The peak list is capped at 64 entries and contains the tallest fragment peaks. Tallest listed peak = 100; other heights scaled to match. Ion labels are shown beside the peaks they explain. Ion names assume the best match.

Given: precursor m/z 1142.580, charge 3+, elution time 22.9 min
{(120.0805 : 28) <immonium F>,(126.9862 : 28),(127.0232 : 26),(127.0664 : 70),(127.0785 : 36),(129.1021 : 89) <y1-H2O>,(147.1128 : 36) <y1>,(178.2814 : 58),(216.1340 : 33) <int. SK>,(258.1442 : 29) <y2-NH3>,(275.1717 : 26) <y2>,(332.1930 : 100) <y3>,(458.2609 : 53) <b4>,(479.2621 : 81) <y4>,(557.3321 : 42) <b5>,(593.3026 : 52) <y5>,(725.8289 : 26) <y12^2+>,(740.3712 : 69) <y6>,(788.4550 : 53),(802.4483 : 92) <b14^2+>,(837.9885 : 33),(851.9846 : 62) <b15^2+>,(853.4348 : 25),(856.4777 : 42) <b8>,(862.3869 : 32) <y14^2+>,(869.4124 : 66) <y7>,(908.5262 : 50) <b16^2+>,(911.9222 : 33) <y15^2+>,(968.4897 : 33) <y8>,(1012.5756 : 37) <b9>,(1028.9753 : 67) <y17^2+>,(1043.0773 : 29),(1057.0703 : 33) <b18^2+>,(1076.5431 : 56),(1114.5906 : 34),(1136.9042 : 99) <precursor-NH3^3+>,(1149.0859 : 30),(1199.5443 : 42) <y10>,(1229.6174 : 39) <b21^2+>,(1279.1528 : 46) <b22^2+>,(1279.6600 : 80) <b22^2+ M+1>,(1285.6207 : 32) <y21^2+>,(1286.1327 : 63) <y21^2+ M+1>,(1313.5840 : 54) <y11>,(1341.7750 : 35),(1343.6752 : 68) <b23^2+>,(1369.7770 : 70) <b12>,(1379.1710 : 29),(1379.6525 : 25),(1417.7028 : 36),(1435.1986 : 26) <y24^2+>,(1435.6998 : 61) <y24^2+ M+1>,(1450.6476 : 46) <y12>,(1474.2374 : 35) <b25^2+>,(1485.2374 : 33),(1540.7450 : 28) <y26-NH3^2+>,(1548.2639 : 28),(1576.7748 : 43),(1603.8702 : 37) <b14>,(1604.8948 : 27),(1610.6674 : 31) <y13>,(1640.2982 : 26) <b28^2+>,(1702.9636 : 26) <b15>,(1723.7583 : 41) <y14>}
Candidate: ISKEVLADRPLFPHVLC(cam)HNC(cam)AVEFNFGQK
Confidence: 0.99
Elemental formula: C154H237N43O42S2; Monoisotopic mass: 3424.7173 Da; Bond coverage: 19 of 28; From protein: Heterogeneous nuclear ribonucleoprotein U (Hnrnpu, Q8VEK3); Organism: Mus musculus; Order not shown by the fragments: I1-E4, L6-D8, P10-F12, P13-H14, C20-A21

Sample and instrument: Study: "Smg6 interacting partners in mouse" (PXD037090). The analysed material came from Mus musculus. Digest: trypsin. Fragmentation by HCD; spectra measured on LTQ Orbitrap Elite.